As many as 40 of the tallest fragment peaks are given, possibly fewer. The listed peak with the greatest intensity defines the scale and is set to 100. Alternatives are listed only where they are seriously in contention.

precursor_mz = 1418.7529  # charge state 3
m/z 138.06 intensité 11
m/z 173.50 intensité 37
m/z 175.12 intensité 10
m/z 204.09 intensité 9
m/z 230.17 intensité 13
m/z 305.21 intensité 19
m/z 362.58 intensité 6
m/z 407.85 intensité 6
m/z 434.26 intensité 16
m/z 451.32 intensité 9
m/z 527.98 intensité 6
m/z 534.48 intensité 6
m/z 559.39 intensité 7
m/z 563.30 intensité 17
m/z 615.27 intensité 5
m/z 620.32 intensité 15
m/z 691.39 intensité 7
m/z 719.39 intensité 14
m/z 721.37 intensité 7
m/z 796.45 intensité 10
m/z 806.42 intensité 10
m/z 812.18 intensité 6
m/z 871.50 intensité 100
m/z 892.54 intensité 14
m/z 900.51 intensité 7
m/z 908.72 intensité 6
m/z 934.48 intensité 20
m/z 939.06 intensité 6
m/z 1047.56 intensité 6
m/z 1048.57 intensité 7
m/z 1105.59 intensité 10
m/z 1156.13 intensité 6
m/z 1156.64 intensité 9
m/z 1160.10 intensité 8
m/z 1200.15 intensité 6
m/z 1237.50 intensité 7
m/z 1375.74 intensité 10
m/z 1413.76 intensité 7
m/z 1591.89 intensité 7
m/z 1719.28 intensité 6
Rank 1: [TMTpro]-EEGVSQLGLGTPSAPESPGK[TMTpro]PVSGVQGNDPGISLTQR, probability 90%
Mods: a TMTpro tag on the N-terminus and a TMTpro tag on K20
Molecular formula: C170[13C]14H303N47[15N]4O63
Monoisotopic mass: 4253.2425 Da
Precursor mass error: -1.3 ppm
Cleavages seen: 12 of 36
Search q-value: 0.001
Observed mass: 4253.237 Da
Matched peaks: 175.12: y1+; 305.21: cleaved tag; 434.26: b1+; 563.30: b2+; 620.32: b3+; 691.39: a4+; 719.39: b4+; 721.37: y14++; 806.42: b5+; 871.50: y8+; 900.51: int(PESPGK[TMTpro]); 934.48: b6+; 1047.56: b7+; 1048.57: b7+ 13C; 1156.13: y20++; 1156.64: y20++ 13C; 1375.74: b11+

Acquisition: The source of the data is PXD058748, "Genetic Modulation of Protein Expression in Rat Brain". The sample was taken from Rattus norvegicus. The proteins underwent trypsin digestion. The spectra come from Orbitrap Fusion, and fragmentation was by HCD.